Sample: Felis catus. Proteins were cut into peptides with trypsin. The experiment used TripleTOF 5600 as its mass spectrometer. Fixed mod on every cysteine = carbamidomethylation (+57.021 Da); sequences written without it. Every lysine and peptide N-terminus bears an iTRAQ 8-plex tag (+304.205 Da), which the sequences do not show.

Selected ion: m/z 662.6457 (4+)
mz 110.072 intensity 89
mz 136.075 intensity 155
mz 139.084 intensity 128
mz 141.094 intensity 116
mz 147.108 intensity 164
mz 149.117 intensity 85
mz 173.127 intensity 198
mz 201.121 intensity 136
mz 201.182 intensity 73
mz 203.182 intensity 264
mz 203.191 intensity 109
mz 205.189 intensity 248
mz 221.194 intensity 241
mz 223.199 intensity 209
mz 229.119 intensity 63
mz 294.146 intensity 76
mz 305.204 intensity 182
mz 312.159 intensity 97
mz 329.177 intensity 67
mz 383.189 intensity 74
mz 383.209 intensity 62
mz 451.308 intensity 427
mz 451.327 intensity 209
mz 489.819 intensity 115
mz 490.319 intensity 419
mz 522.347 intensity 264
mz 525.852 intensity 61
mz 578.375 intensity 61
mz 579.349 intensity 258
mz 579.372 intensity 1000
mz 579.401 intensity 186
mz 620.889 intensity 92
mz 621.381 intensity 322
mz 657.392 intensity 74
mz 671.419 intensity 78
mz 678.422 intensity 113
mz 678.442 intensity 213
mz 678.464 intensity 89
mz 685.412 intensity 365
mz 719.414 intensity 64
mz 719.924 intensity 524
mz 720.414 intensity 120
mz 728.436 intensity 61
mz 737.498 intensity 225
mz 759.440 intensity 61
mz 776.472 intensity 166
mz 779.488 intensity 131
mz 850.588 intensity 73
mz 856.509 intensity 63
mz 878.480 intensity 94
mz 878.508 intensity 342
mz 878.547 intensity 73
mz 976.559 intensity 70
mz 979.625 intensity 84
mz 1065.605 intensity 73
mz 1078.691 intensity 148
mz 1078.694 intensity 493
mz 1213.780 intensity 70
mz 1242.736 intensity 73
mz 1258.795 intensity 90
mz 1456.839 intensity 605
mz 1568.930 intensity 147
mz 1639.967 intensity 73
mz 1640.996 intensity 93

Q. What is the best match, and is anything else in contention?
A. KLEVYQSIADLTVGAK (secure, 99%)

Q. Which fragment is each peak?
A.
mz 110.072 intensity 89 n/a
mz 136.075 intensity 155 imm(Y)
mz 139.084 intensity 128 n/a
mz 141.094 intensity 116 n/a
mz 147.108 intensity 164 n/a
mz 149.117 intensity 85 n/a
mz 173.127 intensity 198 int SI-CO
mz 201.121 intensity 136 int SI
mz 201.182 intensity 73 n/a
mz 203.182 intensity 264 n/a
mz 203.191 intensity 109 n/a
mz 205.189 intensity 248 n/a
mz 221.194 intensity 241 n/a
mz 223.199 intensity 209 n/a
mz 229.119 intensity 63 n/a
mz 294.146 intensity 76 n/a
mz 305.204 intensity 182 n/a
mz 312.159 intensity 97 n/a
mz 329.177 intensity 67 int QSI
mz 383.189 intensity 74 n/a
mz 383.209 intensity 62 n/a
mz 451.308 intensity 427 n/a
mz 451.327 intensity 209 y1
mz 489.819 intensity 115 n/a
mz 490.319 intensity 419 b3++
mz 522.347 intensity 264 y2
mz 525.852 intensity 61 n/a
mz 578.375 intensity 61 n/a
mz 579.349 intensity 258 n/a
mz 579.372 intensity 1000 y3
mz 579.401 intensity 186 n/a
mz 620.889 intensity 92 n/a
mz 621.381 intensity 322 b5++
mz 657.392 intensity 74 n/a
mz 671.419 intensity 78 n/a
mz 678.422 intensity 113 n/a
mz 678.442 intensity 213 y4
mz 678.464 intensity 89 n/a
mz 685.412 intensity 365 b6++
mz 719.414 intensity 64 n/a
mz 719.924 intensity 524 b7-H2O++
mz 720.414 intensity 120 b7-NH3++
mz 728.436 intensity 61 n/a
mz 737.498 intensity 225 b1
mz 759.440 intensity 61 n/a
mz 776.472 intensity 166 b8-H2O++
mz 779.488 intensity 131 y5
mz 850.588 intensity 73 b2
mz 856.509 intensity 63 n/a
mz 878.480 intensity 94 n/a
mz 878.508 intensity 342 b10++
mz 878.547 intensity 73 n/a
mz 976.559 intensity 70 b12-H2O++
mz 979.625 intensity 84 b3
mz 1065.605 intensity 73 n/a
mz 1078.691 intensity 148 n/a
mz 1078.694 intensity 493 b4
mz 1213.780 intensity 70 n/a
mz 1242.736 intensity 73 n/a
mz 1258.795 intensity 90 n/a
mz 1456.839 intensity 605 b7
mz 1568.930 intensity 147 n/a
mz 1639.967 intensity 73 n/a
mz 1640.996 intensity 93 b9